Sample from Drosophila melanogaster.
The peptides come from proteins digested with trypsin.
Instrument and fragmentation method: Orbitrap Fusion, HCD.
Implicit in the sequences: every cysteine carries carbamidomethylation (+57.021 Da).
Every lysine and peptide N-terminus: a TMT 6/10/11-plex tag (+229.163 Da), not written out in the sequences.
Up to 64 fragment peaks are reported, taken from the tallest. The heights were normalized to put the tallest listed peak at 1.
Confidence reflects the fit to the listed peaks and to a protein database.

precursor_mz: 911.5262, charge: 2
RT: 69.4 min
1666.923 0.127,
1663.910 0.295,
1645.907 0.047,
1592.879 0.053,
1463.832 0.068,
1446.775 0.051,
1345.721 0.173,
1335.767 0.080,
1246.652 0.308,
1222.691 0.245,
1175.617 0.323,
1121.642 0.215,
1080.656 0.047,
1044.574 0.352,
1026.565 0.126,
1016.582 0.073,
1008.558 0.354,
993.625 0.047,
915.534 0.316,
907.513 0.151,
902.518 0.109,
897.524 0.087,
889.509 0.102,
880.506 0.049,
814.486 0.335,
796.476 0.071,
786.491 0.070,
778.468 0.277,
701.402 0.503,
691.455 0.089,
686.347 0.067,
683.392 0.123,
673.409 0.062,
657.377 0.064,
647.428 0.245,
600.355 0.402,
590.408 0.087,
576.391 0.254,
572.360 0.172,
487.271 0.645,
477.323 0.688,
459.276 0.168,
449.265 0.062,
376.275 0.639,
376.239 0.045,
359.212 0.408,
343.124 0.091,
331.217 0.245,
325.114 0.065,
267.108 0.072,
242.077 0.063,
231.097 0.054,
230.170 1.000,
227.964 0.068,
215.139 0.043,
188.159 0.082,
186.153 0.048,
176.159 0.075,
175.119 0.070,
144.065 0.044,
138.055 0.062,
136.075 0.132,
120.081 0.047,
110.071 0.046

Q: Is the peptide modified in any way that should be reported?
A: No modifications to list.

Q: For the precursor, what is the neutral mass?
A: Taking the proton mass 1.00728 off the m/z and then multiplying by 2 gives 1821.038 Da.

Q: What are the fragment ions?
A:
376.275	y1
477.323	y2
576.391	y3
647.428	y4
778.468	y5
907.513	y6
1008.558	y7
1121.642	y8
1222.691	y9
1335.767	y10
1463.832	y11
359.212	b1
487.271	b2
600.355	b3
701.402	b4
814.486	b5
915.534	b6
1044.574	b7
1175.617	b8
1246.652	b9
1345.721	b10
1446.775	b11
683.392	b4-H2O
796.476	b5-H2O
897.524	b6-H2O
1026.565	b7-H2O
331.217	a1
459.276	a2
572.360	a3
673.409	a4
786.491	a5
1016.582	a7
902.518	precursor-H2O 2+
215.139	internal LT
231.097	internal TE
230.170	intact tag

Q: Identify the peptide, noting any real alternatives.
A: EQLTLTEMAVTK
Estimated confidence: high, 99%
Also possible: none close